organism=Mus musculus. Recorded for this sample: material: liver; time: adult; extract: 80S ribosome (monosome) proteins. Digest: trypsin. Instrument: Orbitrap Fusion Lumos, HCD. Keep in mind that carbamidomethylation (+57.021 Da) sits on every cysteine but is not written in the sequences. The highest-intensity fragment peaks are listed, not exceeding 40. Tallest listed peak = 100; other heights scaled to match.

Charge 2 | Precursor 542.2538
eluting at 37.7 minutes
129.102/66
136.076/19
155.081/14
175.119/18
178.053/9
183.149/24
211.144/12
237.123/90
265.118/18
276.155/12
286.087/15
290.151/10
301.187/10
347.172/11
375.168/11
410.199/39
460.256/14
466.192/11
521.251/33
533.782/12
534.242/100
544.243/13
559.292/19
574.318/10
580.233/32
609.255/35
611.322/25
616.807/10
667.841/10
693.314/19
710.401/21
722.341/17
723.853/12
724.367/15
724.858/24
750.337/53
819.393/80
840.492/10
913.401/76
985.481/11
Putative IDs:
1. TYPISMDEK - high, 99%
Formula: C47H74N10O17S
Theoretical neutral mass: 1082.4954 Da
Explained intensity: 37%
Bond coverage: 4 of 8
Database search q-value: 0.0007
Protein: Apolipoprotein C-II (Apoc2, Q05020)
Position in protein: 59-67
Species: Mus musculus
Neutral mass: 1082.493 Da
Residues whose order the peaks leave open: T1-Y2, S5-D7, E8-K9
Marked peaks:
m/z 129.102: y_1-18
m/z 136.076: Y immonium
m/z 237.123: a_2
m/z 265.118: b_2
m/z 276.155: y_2
m/z 410.199: y_7(2+)
m/z 544.243: internal PISMD
m/z 609.255: y_5
m/z 722.341: y_6
m/z 819.393: y_7